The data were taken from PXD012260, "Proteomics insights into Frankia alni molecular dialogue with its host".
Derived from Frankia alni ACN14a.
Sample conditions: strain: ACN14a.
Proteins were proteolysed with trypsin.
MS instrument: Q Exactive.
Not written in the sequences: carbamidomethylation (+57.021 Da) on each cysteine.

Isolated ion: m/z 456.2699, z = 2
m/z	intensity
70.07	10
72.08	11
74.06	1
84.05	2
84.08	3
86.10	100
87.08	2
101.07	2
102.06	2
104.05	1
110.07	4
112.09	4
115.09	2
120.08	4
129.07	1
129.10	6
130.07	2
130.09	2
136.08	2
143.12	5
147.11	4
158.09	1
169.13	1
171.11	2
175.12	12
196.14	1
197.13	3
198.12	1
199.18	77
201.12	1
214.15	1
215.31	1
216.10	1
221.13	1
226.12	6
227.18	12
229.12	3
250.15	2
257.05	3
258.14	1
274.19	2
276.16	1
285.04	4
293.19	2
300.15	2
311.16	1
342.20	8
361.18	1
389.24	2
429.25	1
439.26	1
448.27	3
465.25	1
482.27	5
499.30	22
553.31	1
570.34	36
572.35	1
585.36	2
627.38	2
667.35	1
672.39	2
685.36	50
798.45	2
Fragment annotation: Imm-P at 70.07; Imm-V at 72.08; Imm-Q-NH3 at 84.05; Imm-L/I at 86.10; Imm-Q at 101.07; Imm-R-NH3 at 112.09; y1-NH3+ at 158.09; y1+ at 175.12; int. PQ-CO at 198.12; a2+ at 199.18; int. ID-CO at 201.12; int. PQ at 226.12; b2+ at 227.18; int. ID at 229.12; y4++ at 250.15; y2+ at 274.19; int. IDA at 300.15; b3+ at 342.20; y4-NH3+ at 482.27; y4+ at 499.30; y5-NH3+ at 553.31; y5+ at 570.34; y6-H2O+ at 667.35; y6+ at 685.36; y7+ at 798.45
Rank 1: LIDAPQVR 99%
Modifications: none
Calculated monoisotopic mass: 910.5236 Da
Precursor error: +1.8 ppm
Explained intensity: 82%
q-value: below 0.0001
Source protein: Effector-associated domain-containing protein (FRAAL5611, Q0RE67)
Location: 263-270
Protein's organism: Frankia alni
Observed mass: 910.525 Da
Order not shown by the fragments: P5-Q6